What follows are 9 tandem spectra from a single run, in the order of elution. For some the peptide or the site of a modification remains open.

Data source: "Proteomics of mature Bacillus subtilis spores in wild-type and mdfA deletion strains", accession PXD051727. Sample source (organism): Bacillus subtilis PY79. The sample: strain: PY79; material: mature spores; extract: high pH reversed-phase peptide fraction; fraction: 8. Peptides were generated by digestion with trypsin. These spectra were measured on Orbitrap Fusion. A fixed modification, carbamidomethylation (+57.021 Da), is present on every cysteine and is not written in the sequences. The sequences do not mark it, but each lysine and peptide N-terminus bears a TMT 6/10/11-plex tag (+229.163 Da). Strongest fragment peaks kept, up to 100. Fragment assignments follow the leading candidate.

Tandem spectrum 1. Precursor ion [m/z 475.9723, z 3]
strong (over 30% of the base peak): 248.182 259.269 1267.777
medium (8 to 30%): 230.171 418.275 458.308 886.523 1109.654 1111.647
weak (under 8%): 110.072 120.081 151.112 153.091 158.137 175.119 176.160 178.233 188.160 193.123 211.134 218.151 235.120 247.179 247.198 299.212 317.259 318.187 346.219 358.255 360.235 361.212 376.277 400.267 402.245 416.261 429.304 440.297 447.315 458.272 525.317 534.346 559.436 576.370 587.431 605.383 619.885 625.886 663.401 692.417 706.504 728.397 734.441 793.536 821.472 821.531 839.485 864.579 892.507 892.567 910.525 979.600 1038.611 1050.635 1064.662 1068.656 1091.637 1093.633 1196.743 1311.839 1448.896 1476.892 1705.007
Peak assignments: imm(F) (120.081), whole tag (230.171), y1 (376.277), y2-H2O (429.304), y2 (447.315), y3 (534.346), a1 (559.436), b1 (587.431), y4 (605.383), y5 (692.417), a2 (706.504), a3 (793.536), y6-H2O (821.472), b3 (821.531), y6 (839.485), a4 (864.579), b4 (892.567), b5 (979.600), b6 (1050.635)
Top candidate: KFSASAK 0.90
Chemical formula: C57[13C]12H115N12[15N]3O16
Mass error: -0.6 ppm
Bonds covered: 6 of 6
Protein: Large ribosomal subunit protein uL15 (rplO, P19946)
Precursor neutral mass: 1424.895 Da

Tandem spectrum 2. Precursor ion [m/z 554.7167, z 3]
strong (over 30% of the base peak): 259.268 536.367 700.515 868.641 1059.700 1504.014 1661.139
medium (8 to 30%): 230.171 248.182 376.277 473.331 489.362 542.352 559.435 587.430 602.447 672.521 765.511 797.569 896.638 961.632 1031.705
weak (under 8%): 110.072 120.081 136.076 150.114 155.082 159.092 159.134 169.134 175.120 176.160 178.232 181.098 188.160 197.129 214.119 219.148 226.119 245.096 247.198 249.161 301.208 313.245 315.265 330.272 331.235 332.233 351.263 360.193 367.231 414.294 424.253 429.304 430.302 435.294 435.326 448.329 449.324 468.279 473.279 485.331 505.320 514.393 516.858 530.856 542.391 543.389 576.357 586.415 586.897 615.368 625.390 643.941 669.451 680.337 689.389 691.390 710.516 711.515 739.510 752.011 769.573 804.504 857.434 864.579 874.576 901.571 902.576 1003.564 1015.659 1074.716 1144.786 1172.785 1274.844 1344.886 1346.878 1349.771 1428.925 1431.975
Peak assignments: imm(Y) (136.076), whole tag (230.171), int PVY (360.193), y1 (376.277), int LPVY (473.279), y2 (489.362), a1 (559.435), b6^2+ (586.897), b1 (587.430), y3 (602.447), a2 (672.521), b2 (700.515), y4 (765.511), a3 (769.573), b3 (797.569), y5 (864.579), a4 (868.641), b4 (896.638), y6 (961.632), a5 (1031.705), b5 (1059.700), y7 (1074.716), a6 (1144.786), b6 (1172.785), precursor (1661.139)
Top candidate: KLPVYILK as its M+1 isotope 0.99
Chemical formula: C73[13C]12H144N13[15N]3O16
Bonds covered: 7 of 7
Protein: Putative transport protein YubA (yubA, O32086)
Precursor neutral mass: 1661.128 Da (M+1 peak)

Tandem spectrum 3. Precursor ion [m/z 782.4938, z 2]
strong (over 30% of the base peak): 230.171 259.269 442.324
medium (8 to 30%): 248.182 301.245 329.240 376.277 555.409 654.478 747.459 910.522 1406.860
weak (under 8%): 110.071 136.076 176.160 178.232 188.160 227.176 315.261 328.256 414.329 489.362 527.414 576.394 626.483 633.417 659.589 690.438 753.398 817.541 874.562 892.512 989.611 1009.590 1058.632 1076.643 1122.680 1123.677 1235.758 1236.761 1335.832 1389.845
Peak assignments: imm(Y) (136.076), int LL (227.176), whole tag (230.171), a1 (301.245), b1 (329.240), y1 (376.277), a2 (414.329), b2 (442.324), y2 (489.362), a3 (527.414), b3 (555.409), y3 (576.394), a4 (626.483), y4 (633.417), b4 (654.478), y5 (690.438), y6 (747.459), b5 (817.541), b6 (874.562), y7-H2O (892.512), y7 (910.522), y8 (1009.590), y9 (1122.680), y10 (1235.758), y10 isotope (1236.761)
Top candidate: VLLVYGGGSIK 0.99
Chemical formula: C68[13C]8H128N14[15N]2O18
Mass error: -4.5 ppm
Bonds covered: 10 of 10
Precursor neutral mass: 1562.973 Da

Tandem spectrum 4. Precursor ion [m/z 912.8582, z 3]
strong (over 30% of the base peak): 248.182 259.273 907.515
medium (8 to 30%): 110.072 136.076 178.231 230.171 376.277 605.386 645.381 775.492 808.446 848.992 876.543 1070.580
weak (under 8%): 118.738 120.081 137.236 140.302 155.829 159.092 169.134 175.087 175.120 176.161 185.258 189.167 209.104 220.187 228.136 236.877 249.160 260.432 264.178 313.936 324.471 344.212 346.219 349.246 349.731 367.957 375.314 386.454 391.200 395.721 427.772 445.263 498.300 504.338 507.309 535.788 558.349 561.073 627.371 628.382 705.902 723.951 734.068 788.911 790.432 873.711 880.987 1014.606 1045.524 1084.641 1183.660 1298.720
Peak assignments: imm(H) (110.072), imm(Y) (136.076), whole tag (230.171), b1 (344.212), y1 (376.277), int YLN (391.200), b2 (445.263), y7-H2O^2+ (498.300), y2 (504.338), y7^2+ (507.309), b3 (558.349), y3 (605.386), b4-H2O (627.371), b4 (645.381), y5 (775.492), b5-H2O (790.432), b5 (808.446), y6 (876.543), b6 (907.515), b7 (1070.580), y8 (1084.641), b8 (1183.660)
Top candidate: NTISYVYLNLLQAHTGITQK as its M+1 isotope 0.98
Chemical formula: C119[13C]8H205N29[15N]2O35
Bonds covered: 15 of 19
Protein: Oxygen-independent coproporphyrinogen-III oxidase-like protein HemZ (hemZ, Q796V8)
Precursor neutral mass: 2735.553 Da (M+1 peak)

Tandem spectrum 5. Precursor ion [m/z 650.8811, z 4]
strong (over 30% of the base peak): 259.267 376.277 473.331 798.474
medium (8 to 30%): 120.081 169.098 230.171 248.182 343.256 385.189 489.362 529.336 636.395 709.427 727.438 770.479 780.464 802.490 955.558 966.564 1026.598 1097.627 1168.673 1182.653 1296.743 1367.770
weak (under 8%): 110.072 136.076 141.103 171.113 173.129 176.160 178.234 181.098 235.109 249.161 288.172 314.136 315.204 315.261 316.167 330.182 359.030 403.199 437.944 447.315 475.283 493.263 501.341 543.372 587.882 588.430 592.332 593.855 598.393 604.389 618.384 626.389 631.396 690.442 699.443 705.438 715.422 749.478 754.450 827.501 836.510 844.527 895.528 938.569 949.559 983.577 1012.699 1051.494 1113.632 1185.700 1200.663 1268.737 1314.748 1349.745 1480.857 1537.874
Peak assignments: imm(H) (110.072), imm(F) (120.081), whole tag (230.171), int PTD (314.136), y1 (376.277), y6^2+ (475.283), y2 (489.362), b3 (543.372), y3 (604.389), b4 (690.442), y4 (705.438), y5 (802.490), b5 (827.501), y6 (949.559), b6 (955.558), b7 (1026.598), b8 (1097.627), b9 (1168.673), a10 (1268.737), b10 (1296.743), b11 (1367.770), b12 (1480.857), b13 (1537.874)
Top candidate: TVLFHQAAAQALGLFPTDLK as its M+1 isotope 0.99
Chemical formula: C116[13C]8H197N27[15N]2O31
Bonds covered: 17 of 19
Protein: Uncharacterized HTH-type transcriptional regulator YcgE (ycgE, O31472)
Precursor neutral mass: 2599.495 Da (M+1 peak)

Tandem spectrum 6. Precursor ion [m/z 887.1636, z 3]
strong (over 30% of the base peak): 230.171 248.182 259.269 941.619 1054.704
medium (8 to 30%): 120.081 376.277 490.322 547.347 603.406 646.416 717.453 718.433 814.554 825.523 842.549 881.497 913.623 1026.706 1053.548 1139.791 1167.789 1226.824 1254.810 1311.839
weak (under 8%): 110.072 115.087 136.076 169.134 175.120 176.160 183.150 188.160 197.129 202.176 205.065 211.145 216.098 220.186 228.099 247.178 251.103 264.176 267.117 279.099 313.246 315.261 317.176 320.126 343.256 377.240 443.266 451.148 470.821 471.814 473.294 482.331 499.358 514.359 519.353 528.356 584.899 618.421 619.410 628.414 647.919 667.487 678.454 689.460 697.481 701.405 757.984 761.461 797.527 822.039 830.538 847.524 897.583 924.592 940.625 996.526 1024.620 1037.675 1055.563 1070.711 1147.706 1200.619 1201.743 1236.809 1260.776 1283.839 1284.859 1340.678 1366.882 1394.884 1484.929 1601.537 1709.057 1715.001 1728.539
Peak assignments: imm(F) (120.081), imm(Y) (136.076), int PV-CO (169.134), int PV (197.129), int GM[+15.9949] (205.065), whole tag (230.171), int DY-CO (251.103), int DY (279.099), a1 (315.261), int FGD (320.126), b1 (343.256), y1 (376.277), int PVFV (443.266), int GDYD (451.148), y2-NH3 (473.294), b2-NH3 (482.331), y2 (490.322), b2 (499.358), y3 (603.406), b4-NH3 (678.454), y4-NH3 (701.405), y4 (718.433), a5 (814.554), b5-NH3 (825.523), b5 (842.549), y5 (881.497), a6 (913.623), b6-NH3 (924.592), b6 (941.619), y6 (996.526), a7 (1026.706), b7-NH3 (1037.675), y7 (1053.548), b7 (1054.704), a8 (1139.791), b8 (1167.789), y8 (1200.619), a9 (1226.824), b9-H2O (1236.809), b9 (1254.810), a10 (1283.839), b10 (1311.839), y10-CH4SO (1340.678), b11-CH4SO (1394.884)
Top candidate: IRPVFVLLSGM[+15.9949]FGDYDINK as its M+1 isotope 0.99
Chemical formula: C118[13C]8H198N26[15N]2O32S
Bonds covered: 16 of 18
Protein: Heptaprenyl diphosphate synthase component 2 (hepT, P31114)
Precursor neutral mass: 2658.469 Da (M+1 peak)

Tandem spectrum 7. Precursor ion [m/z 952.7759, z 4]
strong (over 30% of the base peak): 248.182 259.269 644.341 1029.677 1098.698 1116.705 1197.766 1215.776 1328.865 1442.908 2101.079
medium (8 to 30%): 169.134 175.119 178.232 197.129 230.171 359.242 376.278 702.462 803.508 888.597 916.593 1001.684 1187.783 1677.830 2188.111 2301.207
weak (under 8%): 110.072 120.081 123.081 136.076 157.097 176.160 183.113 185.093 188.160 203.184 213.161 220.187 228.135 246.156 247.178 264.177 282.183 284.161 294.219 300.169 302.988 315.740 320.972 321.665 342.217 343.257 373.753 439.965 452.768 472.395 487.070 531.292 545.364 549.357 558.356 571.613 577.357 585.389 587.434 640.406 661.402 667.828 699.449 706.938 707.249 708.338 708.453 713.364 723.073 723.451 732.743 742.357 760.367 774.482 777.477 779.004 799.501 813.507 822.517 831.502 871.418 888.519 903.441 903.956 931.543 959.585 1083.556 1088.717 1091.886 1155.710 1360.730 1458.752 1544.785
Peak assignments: imm(F) (120.081), int SP-CO (157.097), int PV-CO (169.134), y1 (175.119), int SP (185.093), int PV (197.129), int VL (213.161), int LN (228.135), whole tag (230.171), y2 (246.156), int SPV (284.161), b1^2+ (294.219), y3-NH3 (342.217), y3 (359.242), b1 (587.434), y6-CH4SO (644.341), b2 (702.462), y6 (708.338), b3 (803.508), b11-NH3^2+ (813.507), y16^2+ (871.418), a4 (888.597), b4 (916.593), a5 (1001.684), b5 (1029.677), a6 (1088.717), b6-H2O (1098.698), b6 (1116.705), a7 (1187.783), b7-H2O (1197.766), b7 (1215.776), b8 (1328.865), b9 (1442.908), y16-CH4SO (1677.830), y20-CH4SO (2101.079), y21-CH4SO (2188.111), y22-CH4SO (2301.207)
Top candidate: KDTLLSVLNLSPVVQGGTIAESFRN[+0.9840]SM[+15.9949]DLAR as its M+1 isotope 0.85; or something unlisted 0.15
Chemical formula: C160[13C]8H282N42[15N]2O53S
Bonds covered: 14 of 30
Protein: Uncharacterized protein YvbT (yvbT, O32254)
Precursor neutral mass: 3807.074 Da (M+1 peak)

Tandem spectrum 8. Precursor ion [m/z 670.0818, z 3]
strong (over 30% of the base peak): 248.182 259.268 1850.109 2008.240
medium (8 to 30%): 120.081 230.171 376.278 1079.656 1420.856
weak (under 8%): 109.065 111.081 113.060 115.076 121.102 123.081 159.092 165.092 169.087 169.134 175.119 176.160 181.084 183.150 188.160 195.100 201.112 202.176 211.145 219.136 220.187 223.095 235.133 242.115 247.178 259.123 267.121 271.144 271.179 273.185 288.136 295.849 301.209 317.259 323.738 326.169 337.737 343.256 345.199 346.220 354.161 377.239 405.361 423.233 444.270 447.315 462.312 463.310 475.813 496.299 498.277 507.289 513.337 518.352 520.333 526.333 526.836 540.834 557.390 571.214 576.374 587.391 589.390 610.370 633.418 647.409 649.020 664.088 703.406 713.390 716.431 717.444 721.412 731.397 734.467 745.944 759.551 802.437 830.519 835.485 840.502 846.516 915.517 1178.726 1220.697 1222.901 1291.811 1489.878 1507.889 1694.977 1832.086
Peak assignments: y1 (175.119), whole tag (230.171), y2-NH3 (271.179), b2^2+ (337.737), b4^2+ (475.813), y5 (587.391), y6 (716.431), a3 (759.551), b5 (1079.656), b6 (1178.726), y10 (1220.697), b7 (1291.811), b8 (1420.856), b9-H2O (1489.878), b9 (1507.889)
Top candidate: SKIYEVLESLVIR as its M+1 isotope 0.45; or SKIYEVLESLVLR as its M+1 isotope 0.45
Leucine and isoleucine cannot be told apart here.
Precursor neutral mass: 2007.224 Da (M+1 peak)

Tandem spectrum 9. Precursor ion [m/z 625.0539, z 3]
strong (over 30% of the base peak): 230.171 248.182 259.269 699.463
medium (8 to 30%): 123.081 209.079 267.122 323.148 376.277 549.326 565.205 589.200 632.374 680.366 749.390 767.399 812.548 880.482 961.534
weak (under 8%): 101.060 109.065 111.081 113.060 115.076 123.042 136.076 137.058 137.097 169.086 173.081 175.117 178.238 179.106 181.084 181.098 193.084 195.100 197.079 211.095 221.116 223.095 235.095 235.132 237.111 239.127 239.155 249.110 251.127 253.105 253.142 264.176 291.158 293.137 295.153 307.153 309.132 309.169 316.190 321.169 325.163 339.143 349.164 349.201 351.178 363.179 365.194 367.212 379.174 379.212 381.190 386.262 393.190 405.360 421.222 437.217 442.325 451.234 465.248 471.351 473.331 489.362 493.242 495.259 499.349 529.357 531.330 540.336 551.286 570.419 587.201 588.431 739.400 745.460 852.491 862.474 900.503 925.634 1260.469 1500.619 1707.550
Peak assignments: y1 (175.117), whole tag (230.171), b2 (442.325), b3 (529.357), y5 (531.330), y6 (632.374), b5 (699.463), y7 (745.460), b6 (812.548), y9 (961.534)
Top candidate: VISIGIVSELTGLSVR as its M+1 isotope 0.90
Chemical formula: C81[13C]4H151N20[15N]O25
Bonds covered: 9 of 15
Protein: HTH-type transcriptional regulator TnrA (tnrA, Q45666)
Precursor neutral mass: 1872.140 Da (M+1 peak)